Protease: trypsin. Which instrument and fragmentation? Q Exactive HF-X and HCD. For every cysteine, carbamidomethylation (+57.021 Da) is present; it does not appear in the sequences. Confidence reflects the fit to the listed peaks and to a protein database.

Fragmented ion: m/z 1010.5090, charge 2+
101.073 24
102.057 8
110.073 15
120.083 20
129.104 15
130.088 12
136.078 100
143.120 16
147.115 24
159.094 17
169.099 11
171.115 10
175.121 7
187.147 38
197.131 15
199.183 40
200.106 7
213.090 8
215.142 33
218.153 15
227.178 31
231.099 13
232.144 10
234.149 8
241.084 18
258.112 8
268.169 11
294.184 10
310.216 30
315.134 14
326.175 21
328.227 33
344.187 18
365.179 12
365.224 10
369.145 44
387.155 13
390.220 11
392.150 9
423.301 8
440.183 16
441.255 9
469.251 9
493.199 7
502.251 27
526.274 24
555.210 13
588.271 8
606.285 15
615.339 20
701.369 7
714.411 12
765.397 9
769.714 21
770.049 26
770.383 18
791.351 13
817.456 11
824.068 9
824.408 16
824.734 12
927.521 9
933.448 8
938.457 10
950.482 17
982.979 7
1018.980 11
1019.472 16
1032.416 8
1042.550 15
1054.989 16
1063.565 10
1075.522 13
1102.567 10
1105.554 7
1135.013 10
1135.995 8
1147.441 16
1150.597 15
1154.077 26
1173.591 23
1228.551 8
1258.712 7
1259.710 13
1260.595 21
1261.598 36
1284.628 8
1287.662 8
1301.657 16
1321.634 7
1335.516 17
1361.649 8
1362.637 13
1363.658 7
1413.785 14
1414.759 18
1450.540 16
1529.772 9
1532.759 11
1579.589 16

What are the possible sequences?
LTEFDLQMDNVVLHMSK (prob. 0.99)

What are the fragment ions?
a2 187.147 | b2 215.142 | y4 502.251 | imm(Q) 101.073 | y1 147.115 | y10 1173.591 | b3-18 326.175 | y5 615.339 | imm(F) 120.083 | b3 344.187 | y11 1301.657 | b2-18 197.131 | y1-18 129.104 | y9 1042.550 | b5 606.285 | imm(H) 110.073 | y1-17 130.088 | y6 714.411 | y8 927.521 | y13 1529.772 | int EFD 392.150 | y11-17 1284.628 | y2 234.149 | imm(E) 102.057 | b5-18 588.271 | int TEFD 493.199

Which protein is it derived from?
Biotin carboxyl carrier protein of acetyl-CoA carboxylase (accB, A0AAW9K7F7, Carnobacterium maltaromaticum), residues 18 to 34.

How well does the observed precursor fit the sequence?
Computed m/z 1010.4975, giving +11.3 ppm error.